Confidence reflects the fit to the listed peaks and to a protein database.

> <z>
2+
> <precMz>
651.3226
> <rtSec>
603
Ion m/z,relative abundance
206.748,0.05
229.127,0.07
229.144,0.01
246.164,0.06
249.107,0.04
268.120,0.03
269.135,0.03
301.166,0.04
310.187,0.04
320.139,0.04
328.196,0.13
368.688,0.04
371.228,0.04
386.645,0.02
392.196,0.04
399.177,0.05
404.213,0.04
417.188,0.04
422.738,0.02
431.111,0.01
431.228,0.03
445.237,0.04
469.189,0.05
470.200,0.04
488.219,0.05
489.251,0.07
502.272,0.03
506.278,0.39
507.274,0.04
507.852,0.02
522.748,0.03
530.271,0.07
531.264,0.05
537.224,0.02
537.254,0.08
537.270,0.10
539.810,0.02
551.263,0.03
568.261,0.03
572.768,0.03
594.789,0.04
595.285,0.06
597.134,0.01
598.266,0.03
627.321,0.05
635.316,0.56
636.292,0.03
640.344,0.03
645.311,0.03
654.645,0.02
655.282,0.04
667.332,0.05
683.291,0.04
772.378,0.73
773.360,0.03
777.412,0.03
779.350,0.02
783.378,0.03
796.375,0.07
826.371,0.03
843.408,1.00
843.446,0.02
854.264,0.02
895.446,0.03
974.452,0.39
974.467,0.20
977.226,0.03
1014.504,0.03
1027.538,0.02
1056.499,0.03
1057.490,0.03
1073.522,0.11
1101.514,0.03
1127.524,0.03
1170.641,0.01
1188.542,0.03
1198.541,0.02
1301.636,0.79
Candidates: {"LDVMAHEPYAR": "99%"}
Modifications: none | Monoisotopic mass: 1300.6234 Da | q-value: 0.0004 | Observed mass: 1300.631 Da | Stretches of unproven order: P8-Y9
Labelled peaks: 506.278 -> y4, 635.316 -> y5, 772.378 -> y6, 843.408 -> y7, 974.452 -> y8, 1073.522 -> y9, 537.270 -> y9 2+, 1188.542 -> y10, 594.789 -> y10 2+, 530.271 -> b5, 667.332 -> b6, 796.375 -> b7, 1056.499 -> b9, 1127.524 -> b10, 229.127 -> y2-NH3, 392.196 -> y3-NH3, 489.251 -> y4-NH3, 826.371 -> y7-NH3, 502.272 -> a5, 1301.636 -> p, 469.189 -> internal MAHE, 595.285 -> y10 2+ M+1

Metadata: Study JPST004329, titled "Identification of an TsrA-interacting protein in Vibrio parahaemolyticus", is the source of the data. Sample details: organism: Vibrio parahaemolyticus; strain: RIMD2210633. Digestion: trypsin.